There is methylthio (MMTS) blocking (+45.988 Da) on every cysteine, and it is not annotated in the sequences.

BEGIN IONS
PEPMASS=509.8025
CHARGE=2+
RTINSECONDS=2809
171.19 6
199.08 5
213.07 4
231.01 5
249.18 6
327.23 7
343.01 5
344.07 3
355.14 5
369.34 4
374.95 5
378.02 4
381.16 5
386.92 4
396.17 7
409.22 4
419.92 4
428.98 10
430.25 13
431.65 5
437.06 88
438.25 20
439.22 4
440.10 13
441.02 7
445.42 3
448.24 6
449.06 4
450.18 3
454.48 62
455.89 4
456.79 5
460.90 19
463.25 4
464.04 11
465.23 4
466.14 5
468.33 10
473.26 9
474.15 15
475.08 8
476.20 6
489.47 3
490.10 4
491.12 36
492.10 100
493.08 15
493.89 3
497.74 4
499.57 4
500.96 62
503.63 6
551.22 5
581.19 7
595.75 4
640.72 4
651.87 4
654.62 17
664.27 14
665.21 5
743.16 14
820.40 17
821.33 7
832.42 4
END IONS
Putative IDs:
1) VVGVLLGSM[Oxidation]K (99%)
PTMs: oxidation on M9 | Share of listed intensity explained: 19% | Cleavages seen: 4 of 9 | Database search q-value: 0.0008 | Protein: 26S proteasome non-ATPase regulatory subunit 7 (rpn-8, O61792) | Location: 67-76 | Species: Caenorhabditis elegans | Residues whose order the peaks leave open: G3-V4, L6-G7, S8-K10
Matched peaks: y_3 = 381.16, y_5 = 551.22, y_6 = 664.27, y_8 = 820.40, b_2 = 199.08, b_4 = 355.14, b_5 = 468.33, a_2 = 171.19, a_4 = 327.23, p-H2O 2+ = 500.96, y_6 isotope = 665.21, y_8 isotope = 821.33

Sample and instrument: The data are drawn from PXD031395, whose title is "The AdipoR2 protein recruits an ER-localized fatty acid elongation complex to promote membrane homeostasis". Organisms in this study: Caenorhabditis elegans and Homo sapiens. Proteolysis was carried out with trypsin. Fragmentation type: CID. Expect fragment mass errors of up to 0.5 m/z.